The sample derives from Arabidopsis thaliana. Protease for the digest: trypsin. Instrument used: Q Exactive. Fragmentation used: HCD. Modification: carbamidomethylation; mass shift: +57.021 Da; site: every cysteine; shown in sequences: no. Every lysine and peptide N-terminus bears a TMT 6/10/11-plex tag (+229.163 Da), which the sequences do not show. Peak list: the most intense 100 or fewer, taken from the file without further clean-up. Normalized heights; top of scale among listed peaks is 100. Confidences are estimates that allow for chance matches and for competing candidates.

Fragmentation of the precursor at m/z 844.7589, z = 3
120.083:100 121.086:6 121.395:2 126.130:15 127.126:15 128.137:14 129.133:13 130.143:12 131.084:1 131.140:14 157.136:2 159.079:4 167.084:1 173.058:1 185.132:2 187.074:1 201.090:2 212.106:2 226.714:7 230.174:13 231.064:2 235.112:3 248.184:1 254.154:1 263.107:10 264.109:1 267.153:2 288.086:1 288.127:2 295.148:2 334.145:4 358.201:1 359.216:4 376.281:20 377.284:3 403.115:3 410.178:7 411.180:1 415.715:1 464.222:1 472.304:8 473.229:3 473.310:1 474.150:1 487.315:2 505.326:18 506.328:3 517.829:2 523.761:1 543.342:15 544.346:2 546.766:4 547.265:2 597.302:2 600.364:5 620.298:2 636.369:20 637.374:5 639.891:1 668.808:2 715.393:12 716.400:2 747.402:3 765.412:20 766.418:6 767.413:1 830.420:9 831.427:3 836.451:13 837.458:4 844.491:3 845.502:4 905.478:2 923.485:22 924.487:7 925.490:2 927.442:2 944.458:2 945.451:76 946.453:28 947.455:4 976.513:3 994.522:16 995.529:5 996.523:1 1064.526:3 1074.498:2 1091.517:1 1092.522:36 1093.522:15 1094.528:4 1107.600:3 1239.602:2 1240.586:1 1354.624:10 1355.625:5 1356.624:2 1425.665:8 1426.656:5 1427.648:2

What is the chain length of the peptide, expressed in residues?
19 residues in total.

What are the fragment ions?
ion	m/z
y_1 +K	376.28
y_2 +E	505.33
y_3 +M	636.37
y_4 +E	765.41
y_5 +A	836.45
y_6 +S	923.49
y_7 +A	994.52
y_8 +L	1107.60
b_1 +E	359.22
b_2 +L	472.30
b_3 +A	543.34
b_4 +G	600.36
b_5 +D	715.39
b_6 +D	830.42
b_7 +D	945.45
b_8 +F	1092.52
b_9 +F	1239.60
b_10 +D	1354.62
b_11 +A	1425.67
y_2-H2O	487.32
y_4-H2O	747.40
y_6-H2O	905.48
y_7-H2O	976.51
b_7-H2O	927.44
a_8	1064.53
int AS-CO	131.08
int LA-CO	157.14
int AS	159.08
int GD	173.06
int LA	185.13
int DA	187.07
int AE	201.09
int DD	231.06
int DF-CO	235.11
int DF	263.11
int FF-CO	267.15
int GDD	288.09
int SAE	288.13
int FF	295.15
int FDA	334.15
int GDDD	403.12
int DFF	410.18
F immonium	120.08
cleaved tag	230.17
reporter ion	126.13
reporter ion	127.13
reporter ion	128.14
reporter ion	129.13
reporter ion	130.14
reporter ion	131.14
F immonium iso1	121.09
int DF iso1	264.11
y_1 iso1	377.28
int DFF iso1	411.18
b_2 iso1	473.31
y_2 iso1	506.33
b_3 iso1	544.35
y_3 iso1	637.37
b_5 iso1	716.40
y_4 iso1	766.42
y_4 iso2	767.41
b_6 iso1	831.43
y_5 iso1	837.46
y_6 iso1	924.49
y_6 iso2	925.49
b_7 iso1	946.45
b_7 iso2	947.46
y_7 iso1	995.53
y_7 iso2	996.52
b_8 iso1	1093.52
b_8 iso2	1094.53
b_9 iso1	1240.59
b_10 iso1	1355.63
b_10 iso2	1356.62
b_11 iso1	1426.66
b_11 iso2	1427.65

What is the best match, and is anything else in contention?
ELAGDDDFFDALASAEMEK, confident

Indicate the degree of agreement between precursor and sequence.
Calculated m/z 844.7454 implies an error of +16.0 ppm.

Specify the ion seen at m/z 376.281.
For m/z 376.281, the assignment is y_1: the last residue (K), charge 1+.